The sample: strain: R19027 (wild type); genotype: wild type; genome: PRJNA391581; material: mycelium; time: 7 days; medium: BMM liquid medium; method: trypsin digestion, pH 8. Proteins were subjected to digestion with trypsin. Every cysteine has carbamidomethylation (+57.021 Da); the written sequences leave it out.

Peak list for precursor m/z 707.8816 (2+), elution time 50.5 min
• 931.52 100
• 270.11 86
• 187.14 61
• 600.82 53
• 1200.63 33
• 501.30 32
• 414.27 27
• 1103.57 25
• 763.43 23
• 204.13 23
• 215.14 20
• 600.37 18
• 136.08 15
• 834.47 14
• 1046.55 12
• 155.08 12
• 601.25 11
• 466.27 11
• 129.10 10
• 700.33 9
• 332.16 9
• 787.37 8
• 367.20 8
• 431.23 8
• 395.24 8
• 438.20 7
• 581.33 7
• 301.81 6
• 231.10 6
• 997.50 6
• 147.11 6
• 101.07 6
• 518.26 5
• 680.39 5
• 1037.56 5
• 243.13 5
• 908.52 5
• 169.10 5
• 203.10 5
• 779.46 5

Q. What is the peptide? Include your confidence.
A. TLPGDPAYVSPIGK - 0.99

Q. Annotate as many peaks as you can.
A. 931.52 (y9), 270.11 (internal PGD), 187.14 (a2), 600.82 (y12(2+)), 1200.63 (y12), 501.30 (y5), 414.27 (y4), 1103.57 (y11), 763.43 (y7), 204.13 (y2), 215.14 (b2), 600.37 (y6), 136.08 (immonium Y), 834.47 (y8), 1046.55 (y10), 155.08 (internal PG), 466.27 (y9(2+)), 129.10 (y1-18), 332.16 (internal PAY), 431.23 (internal PAYV), 438.20 (internal PGDPA), 147.11 (y1), 518.26 (internal PAYVS), 169.10 (internal PA)

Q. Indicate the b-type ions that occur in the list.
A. b2.

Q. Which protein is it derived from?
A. Uncharacterized protein (SMACR_01816, A0A8S9A6B8), residues 296 to 309.